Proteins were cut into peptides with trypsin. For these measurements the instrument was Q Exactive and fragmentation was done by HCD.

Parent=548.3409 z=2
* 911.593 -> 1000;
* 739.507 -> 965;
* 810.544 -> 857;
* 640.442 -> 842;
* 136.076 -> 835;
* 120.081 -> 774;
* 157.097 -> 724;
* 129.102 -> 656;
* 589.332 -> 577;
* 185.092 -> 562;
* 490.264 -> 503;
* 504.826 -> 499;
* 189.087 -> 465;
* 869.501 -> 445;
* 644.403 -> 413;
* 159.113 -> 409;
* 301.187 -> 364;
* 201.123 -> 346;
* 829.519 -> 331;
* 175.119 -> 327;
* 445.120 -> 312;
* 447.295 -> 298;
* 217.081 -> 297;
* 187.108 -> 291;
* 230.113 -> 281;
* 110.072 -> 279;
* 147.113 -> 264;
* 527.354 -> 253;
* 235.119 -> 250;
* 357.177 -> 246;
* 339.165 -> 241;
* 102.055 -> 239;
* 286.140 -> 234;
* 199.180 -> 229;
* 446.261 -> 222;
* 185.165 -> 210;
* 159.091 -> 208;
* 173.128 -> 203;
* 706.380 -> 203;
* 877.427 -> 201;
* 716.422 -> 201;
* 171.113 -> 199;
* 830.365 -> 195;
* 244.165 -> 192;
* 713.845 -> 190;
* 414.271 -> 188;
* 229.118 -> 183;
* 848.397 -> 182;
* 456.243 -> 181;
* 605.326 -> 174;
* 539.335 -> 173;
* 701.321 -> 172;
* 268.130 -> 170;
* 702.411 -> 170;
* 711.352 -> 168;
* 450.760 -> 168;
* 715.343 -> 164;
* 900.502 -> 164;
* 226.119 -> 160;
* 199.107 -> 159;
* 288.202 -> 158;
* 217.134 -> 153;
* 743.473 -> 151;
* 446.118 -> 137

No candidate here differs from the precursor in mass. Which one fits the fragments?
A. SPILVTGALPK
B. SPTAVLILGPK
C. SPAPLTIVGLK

Candidate B, SPTAVLILGPK.

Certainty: firm, 99%
Assignments: 911.593 = y_9 | 739.507 = y_7 | 810.544 = y_8 | 640.442 = y_6 | 157.097 = a_2 | 129.102 = y_1-H2O | 185.092 = b_2 | 504.826 = y_10++ | 301.187 = y_3 | 447.295 = y_9-H2O++ | 147.113 = y_1 | 527.354 = y_5 | 357.177 = b_4 | 339.165 = b_4-H2O | 286.140 = b_3 | 244.165 = y_2 | 414.271 = y_4 | 456.243 = b_5 | 539.335 = parent-H2O++ | 268.130 = b_3-H2O